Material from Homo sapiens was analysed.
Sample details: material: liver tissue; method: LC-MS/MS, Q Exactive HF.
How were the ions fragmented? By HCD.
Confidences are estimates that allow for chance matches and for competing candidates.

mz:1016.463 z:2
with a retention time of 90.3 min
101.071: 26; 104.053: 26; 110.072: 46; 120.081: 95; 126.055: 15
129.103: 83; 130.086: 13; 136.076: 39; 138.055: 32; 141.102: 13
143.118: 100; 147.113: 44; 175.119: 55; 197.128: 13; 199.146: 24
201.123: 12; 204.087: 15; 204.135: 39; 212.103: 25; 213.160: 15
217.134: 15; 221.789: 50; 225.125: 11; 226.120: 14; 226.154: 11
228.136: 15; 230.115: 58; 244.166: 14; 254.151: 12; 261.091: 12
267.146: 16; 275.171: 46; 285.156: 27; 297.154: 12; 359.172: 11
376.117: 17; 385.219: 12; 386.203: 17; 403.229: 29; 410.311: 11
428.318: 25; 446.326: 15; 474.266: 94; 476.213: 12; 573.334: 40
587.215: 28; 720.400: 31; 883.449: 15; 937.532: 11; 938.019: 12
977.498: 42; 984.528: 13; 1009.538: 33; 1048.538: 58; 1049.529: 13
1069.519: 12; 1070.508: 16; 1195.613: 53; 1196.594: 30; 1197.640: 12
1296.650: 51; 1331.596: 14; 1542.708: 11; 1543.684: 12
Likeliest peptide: AGTMEDMTFAEQFVAQAGK - firm
Modifications: none
Chemical formula: C87H134N22O30S2
Explained intensity: 54%
Backbone bonds with an ion: 13 of 18
Taxon: Homo sapiens
Precursor neutral mass: 2030.911 Da
Order not shown by the fragments: A1-T3, M4-E5, D6-M7, E11-Q12
Fragment annotation: a2 101.071 | immonium M 104.053 | immonium F 120.081 | y1-H2O 129.103 | y1-NH3 130.086 | y1 147.113 | y2 204.135 | b3-H2O 212.103 | b3 230.115 | internal-ME 261.091 | y3 275.171 | internal-MED 376.117 | y4-H2O 385.219 | y4-NH3 386.203 | y4 403.229 | y5 474.266 | internal-FAEQ 476.213 | y6 573.334 | b6-H2O 587.215 | y7 720.400 | y9 977.498 | y10 1048.538 | y11 1195.613 | y12 1296.650 | y14 1542.708